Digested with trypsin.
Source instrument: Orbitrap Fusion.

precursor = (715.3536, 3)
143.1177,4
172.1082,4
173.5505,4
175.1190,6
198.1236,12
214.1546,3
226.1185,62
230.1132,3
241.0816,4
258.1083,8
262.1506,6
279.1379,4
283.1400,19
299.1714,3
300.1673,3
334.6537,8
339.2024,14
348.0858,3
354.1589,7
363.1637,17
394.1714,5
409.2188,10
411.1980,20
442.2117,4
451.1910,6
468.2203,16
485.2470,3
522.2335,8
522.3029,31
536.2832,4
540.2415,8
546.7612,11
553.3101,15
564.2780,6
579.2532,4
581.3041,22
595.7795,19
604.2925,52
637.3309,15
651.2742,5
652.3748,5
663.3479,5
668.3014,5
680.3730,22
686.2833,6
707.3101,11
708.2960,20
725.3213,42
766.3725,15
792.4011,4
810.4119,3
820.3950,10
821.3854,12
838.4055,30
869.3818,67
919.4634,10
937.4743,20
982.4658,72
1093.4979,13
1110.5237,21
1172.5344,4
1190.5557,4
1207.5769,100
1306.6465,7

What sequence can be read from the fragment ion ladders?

The neutral mass of the precursor (m/z 715.3536, 3+) is 2143.039 Da.

We read the y series from the C-terminus, starting from water plus a proton (19.018):
y1 175.1190: +156.1012 = R
y2 262.1506: +87.0316 = S
y3 409.2188: +147.0682 = F
y4 522.3029: +113.0841 = L/I
y5 637.3309: +115.0280 = D
y6 766.3725: +129.0416 = E
y7 869.3818: +103.0093 = C
y8 982.4658: +113.0840 = L/I
y9 1110.5237: +128.0579 = Q
y10 1207.5769: +97.0532 = P
y11 1306.6465: +99.0696 = V
From the last y ion to the intact peptide (MH+): 837.40 = a stretch that the mass alone does not identify

b series, N-terminal end first, starting from the mass of a proton (1.007):
b2 258.1083: +257.1010 = a gap consistent with A + W, or C(+57.02) + P, or E + Q
b ion 540.2415: +282.1332 = a stretch that the mass alone does not identify
b ion 668.3014: +128.0599 = Q
b ion 725.3213: +57.0199 = G
b ion 838.4055: +113.0842 = L/I
b ion 937.4743: +99.0688 = V

Putting the steps together: {257.1010}{282.1332}QGLVPQLCEDLFSR. This is not a full sequence. Read L as L or I.

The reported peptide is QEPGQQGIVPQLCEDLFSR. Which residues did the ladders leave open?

QE accounts for the 257.1010 gap (calc. 257.101).
PGQ accounts for the 282.1332 gap (calc. 282.133).
The peptide's calculated mass is 2143.037 Da.

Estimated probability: 0.99
Ion assignments: {"y_1": 175.1190, "y_2": 262.1506, "y_3": 409.2188, "y_4": 522.3029, "y_5": 637.3309, "y_6": 766.3725, "y_7": 869.3818, "y_8": 982.4658, "y_9": 1110.5237, "y_10": 1207.5769, "y_10 2+": 604.2925, "y_11": 1306.6465, "b_2": 258.1083, "b_5": 540.2415, "b_6": 668.3014, "b_7": 725.3213, "b_8": 838.4055, "b_9": 937.4743, "y_9-NH3": 1093.4979, "y_9-H2O 2+": 546.7612, "y_10-NH3": 1190.5557, "y_10-NH3 2+": 595.7795, "b_2-NH3": 241.0816, "b_4-H2O": 394.1714, "b_5-H2O": 522.2335, "b_6-NH3": 651.2742, "b_7-H2O": 707.3101, "b_7-NH3": 708.2960, "b_8-H2O": 820.3950, "b_8-NH3": 821.3854, "b_9-H2O": 919.4634, "a_2": 230.1132, "a_8": 810.4119, "internal-PQ-CO": 198.1236, "internal-PQ": 226.1185, "internal-PGQ": 283.1400, "internal-QGI": 299.1714, "internal-PQL": 339.2024, "internal-CED": 348.0858, "internal-PGQQ": 411.1980, "internal-PQLC": 442.2117, "internal-PGQQG": 468.2203, "internal-PGQQGI": 581.3041, "internal-PQLCED": 686.2833}